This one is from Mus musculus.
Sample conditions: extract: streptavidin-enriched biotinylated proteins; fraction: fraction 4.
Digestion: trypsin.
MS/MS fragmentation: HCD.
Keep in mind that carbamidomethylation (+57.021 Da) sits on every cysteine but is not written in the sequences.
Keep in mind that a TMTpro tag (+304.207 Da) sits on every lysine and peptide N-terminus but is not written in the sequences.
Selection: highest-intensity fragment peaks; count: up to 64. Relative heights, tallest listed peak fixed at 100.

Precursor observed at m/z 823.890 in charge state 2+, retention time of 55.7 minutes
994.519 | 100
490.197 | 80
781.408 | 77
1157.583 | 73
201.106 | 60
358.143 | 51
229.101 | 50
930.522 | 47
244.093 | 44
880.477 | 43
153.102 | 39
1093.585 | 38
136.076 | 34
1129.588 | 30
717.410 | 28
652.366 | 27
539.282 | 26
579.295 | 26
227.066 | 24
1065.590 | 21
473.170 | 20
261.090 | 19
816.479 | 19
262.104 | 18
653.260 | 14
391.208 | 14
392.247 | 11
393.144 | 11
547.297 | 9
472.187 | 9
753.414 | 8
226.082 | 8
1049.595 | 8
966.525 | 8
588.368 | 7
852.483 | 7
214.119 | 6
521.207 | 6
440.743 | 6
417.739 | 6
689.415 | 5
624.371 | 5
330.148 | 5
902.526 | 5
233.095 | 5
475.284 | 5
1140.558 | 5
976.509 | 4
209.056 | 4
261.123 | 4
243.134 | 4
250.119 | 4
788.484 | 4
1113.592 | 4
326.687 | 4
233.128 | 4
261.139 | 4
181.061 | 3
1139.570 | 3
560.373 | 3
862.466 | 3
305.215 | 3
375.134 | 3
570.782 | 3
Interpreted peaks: 136.076 immonium Y | 201.106 int(PM-CO) | 214.119 int(VN) | 229.101 int(PM) | 233.095 int(ME-CO) | 233.128 int(YP-CO) | 243.134 int(LE) | 244.093 y2-H2O | 261.090 int(ME) | 261.123 int(YP) | 262.104 y2 | 305.215 whole tag | 358.143 int(PME) | 375.134 y3-H2O | 392.247 b1 | 393.144 y3 | 472.187 y4-H2O | 473.170 y4-NH3 | 475.284 b2-CH4SO | 490.197 y4 | 521.207 int(YPME) | 539.282 b2 | 588.368 b3-CH4SO | 624.371 a3 | 652.366 b3 | 653.260 y5 | 717.410 b4-CH4SO | 753.414 a4 | 781.408 b4 | 816.479 b5-CH4SO | 852.483 a5 | 862.466 b5-H2O | 880.477 b5 | 930.522 b6-CH4SO | 966.525 a6 | 976.509 b6-H2O | 994.519 b6 | 1093.585 b7-CH4SO | 1129.588 a7 | 1139.570 b7-H2O | 1140.558 b7-NH3 | 1157.583 b7
Peptide matches:
- SM(+15.99)LEVNYPMEN, 0.99
Mods: oxidation on M2
Elemental formula: C64[13C]7H112N14[15N]2O24S2
Monoisotopic mass: 1645.7652 Da
Share of listed intensity explained: 83%
Specificity: one end was not made by the enzyme
Order not fixed by the main ion series: E10-N11